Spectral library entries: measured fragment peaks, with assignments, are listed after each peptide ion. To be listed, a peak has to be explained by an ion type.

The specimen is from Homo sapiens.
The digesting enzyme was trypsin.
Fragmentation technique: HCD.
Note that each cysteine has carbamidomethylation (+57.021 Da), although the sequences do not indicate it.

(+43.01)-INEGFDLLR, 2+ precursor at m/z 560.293
102.055|10 [immonium E]; 120.081|50 [immonium F]; 129.102|100 [a1]; 157.097|24 [b1]; 158.092|3 [y1-17]; 175.119|37 [y1];
199.180|5 [int LL-28]; 216.097|3 [int NE-28]; 226.082|11 [int NE-18]; 227.175|4 [int LL]; 244.093|12 [int NE]; 271.140|6 [b2];
288.204|9 [y2]; 320.125|3 [int GFD]; 401.287|21 [y3]; 516.314|13 [y4]; 663.380|6 [y5]; 720.403|49 [y6];
849.443|19 [y7]; 946.461|15 [y8-17]; 963.490|37 [y8]
Match confidence: confident, 99%